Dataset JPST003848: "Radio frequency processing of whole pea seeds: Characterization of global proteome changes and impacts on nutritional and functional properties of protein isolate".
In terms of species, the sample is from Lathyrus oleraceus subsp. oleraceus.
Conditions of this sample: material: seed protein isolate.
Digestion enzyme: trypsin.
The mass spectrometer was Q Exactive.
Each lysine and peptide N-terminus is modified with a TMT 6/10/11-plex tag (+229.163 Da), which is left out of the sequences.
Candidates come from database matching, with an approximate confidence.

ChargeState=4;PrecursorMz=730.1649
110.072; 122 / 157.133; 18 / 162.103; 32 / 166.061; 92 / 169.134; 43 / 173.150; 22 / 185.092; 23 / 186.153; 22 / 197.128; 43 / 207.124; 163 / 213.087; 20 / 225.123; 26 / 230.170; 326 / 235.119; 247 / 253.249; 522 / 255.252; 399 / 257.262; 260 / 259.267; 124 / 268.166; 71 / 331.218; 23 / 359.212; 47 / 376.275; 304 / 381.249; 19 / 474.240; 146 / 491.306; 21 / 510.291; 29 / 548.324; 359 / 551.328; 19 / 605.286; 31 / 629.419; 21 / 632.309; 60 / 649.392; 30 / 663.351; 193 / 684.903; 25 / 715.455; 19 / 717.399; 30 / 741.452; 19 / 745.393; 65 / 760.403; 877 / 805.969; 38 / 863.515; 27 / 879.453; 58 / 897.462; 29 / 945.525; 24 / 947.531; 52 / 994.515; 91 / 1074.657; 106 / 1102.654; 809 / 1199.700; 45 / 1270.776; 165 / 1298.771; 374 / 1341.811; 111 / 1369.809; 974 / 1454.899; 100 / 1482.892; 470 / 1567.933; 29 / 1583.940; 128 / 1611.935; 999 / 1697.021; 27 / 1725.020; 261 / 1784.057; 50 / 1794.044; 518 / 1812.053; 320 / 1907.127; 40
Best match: ENGTLKPVAIELSLPHPDGDK, 90%
Mods: only the fixed ones | Chemical formula: C122[13C]12H220N29[15N]3O39 | Calculated monoisotopic mass: 2916.6529 Da | Precursor mass error: -7.7 ppm | Explained intensity: 30% | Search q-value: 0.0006
Fragment ions:
110.072; 122 (Imm-H) / 157.133; 18 (?) / 162.103; 32 (?) / 166.061; 92 (?) / 169.134; 43 (?) / 173.150; 22 (?) / 185.092; 23 (?) / 186.153; 22 (?) / 197.128; 43 (?) / 207.124; 163 (?) / 213.087; 20 (?) / 225.123; 26 (?) / 230.170; 326 (tag ion) / 235.119; 247 (?) / 253.249; 522 (?) / 255.252; 399 (?) / 257.262; 260 (?) / 259.267; 124 (?) / 268.166; 71 (int. PVA) / 331.218; 23 (a1) / 359.212; 47 (b1) / 376.275; 304 (y1) / 381.249; 19 (int. PVAI) / 474.240; 146 (?) / 491.306; 21 (y2) / 510.291; 29 (int. PVAIE) / 548.324; 359 (y3) / 551.328; 19 (?) / 605.286; 31 (?) / 629.419; 21 (int. GTLK) / 632.309; 60 (?) / 649.392; 30 (b8++) / 663.351; 193 (y4) / 684.903; 25 (?) / 715.455; 19 (?) / 717.399; 30 (?) / 741.452; 19 (b10++) / 745.393; 65 (?) / 760.403; 877 (y5) / 805.969; 38 (?) / 863.515; 27 (?) / 879.453; 58 (y6-H2O) / 897.462; 29 (y6) / 945.525; 24 (?) / 947.531; 52 (?) / 994.515; 91 (y7) / 1074.657; 106 (?) / 1102.654; 809 (?) / 1199.700; 45 (?) / 1270.776; 165 (?) / 1298.771; 374 (?) / 1341.811; 111 (?) / 1369.809; 974 (?) / 1454.899; 100 (?) / 1482.892; 470 (?) / 1567.933; 29 (?) / 1583.940; 128 (?) / 1611.935; 999 (?) / 1697.021; 27 (?) / 1725.020; 261 (?) / 1784.057; 50 (?) / 1794.044; 518 (b13-NH3) / 1812.053; 320 (?) / 1907.127; 40 (b14-NH3)